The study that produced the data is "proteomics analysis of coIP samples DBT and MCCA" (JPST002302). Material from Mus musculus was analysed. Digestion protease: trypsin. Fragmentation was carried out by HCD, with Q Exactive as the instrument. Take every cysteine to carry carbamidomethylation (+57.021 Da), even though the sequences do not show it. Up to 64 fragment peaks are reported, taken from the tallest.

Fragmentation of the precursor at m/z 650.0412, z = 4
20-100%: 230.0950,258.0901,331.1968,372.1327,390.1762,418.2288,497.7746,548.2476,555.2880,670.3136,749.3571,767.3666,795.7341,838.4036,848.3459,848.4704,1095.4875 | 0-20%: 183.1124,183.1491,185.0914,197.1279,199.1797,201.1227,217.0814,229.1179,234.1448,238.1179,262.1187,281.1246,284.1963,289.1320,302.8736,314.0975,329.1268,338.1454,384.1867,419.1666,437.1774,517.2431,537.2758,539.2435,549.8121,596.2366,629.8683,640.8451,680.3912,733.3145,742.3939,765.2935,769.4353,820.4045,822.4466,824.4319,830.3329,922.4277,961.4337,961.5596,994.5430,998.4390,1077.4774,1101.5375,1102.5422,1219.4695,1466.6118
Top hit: GLLDSEDCKLPCNPCAPDHSPSK [confident]
Modified residues: only the fixed ones
Formula: C106H169N31O39S3
Calculated monoisotopic mass: 2596.1356 Da
Precursor mass error: +0.0 ppm
Explained intensity: 56%
Cleavages seen: 11 of 22
Observed mass: 2596.136 Da
Residues whose order the peaks leave open: G1-L3, D4-L10, P11-N13, S22-K23
Fragment ions: 185.0914 is internal SP, 201.1227 is internal LD-CO, 217.0814 is internal SE, 229.1179 is internal LD, 230.0950 is internal PC-CO, 234.1448 is y_2, 258.0901 is internal PC, 284.1963 is b_3, 289.1320 is internal CK, 329.1268 is internal PCA, 331.1968 is y_3, 372.1327 is internal PCN, 384.1867 is y_7^2+, 418.2288 is y_4, 437.1774 is internal PDHS, 517.2431 is internal DCKL, 537.2758 is y_5-H2O, 539.2435 is y_10-H2O^2+, 548.2476 is y_10^2+, 555.2880 is y_5, 670.3136 is y_6, 749.3571 is y_7-H2O, 767.3666 is y_7, 838.4036 is y_8, 998.4390 is y_9, 1077.4774 is y_10-H2O, 1095.4875 is y_10, 1466.6118 is y_13